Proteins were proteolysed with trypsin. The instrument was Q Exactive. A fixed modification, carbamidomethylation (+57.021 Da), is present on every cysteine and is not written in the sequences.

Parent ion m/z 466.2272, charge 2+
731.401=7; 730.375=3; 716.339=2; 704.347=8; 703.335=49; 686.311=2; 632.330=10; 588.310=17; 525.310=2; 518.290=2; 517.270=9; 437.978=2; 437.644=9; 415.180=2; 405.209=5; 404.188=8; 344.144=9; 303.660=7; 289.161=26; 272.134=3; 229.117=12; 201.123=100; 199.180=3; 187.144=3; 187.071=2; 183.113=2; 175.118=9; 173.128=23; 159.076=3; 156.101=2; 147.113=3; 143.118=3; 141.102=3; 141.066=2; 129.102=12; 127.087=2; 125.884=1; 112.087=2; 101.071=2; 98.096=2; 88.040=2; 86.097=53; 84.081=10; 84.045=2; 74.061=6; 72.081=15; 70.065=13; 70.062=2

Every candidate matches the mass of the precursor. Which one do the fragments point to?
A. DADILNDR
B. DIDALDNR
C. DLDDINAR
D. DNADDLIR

Pick B, DIDALDNR. Matching b and y ions: 5 for A, 9 for B, 6 for C and 1 for D.

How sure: 0.99
Peak assignments: y1+ (175.12), y2+ (289.16), y3+ (404.19), y4+ (517.27), y5+ (588.31), y6+ (703.34), b2+ (229.12), b3+ (344.14), b4+ (415.18), y2-NH3+ (272.13), y6-NH3+ (686.31), a1+ (88.04), a2+ (201.12), int. DA-CO (159.08), int. DA (187.07), imm(L/I) (86.10), imm(R-NH3) (112.09)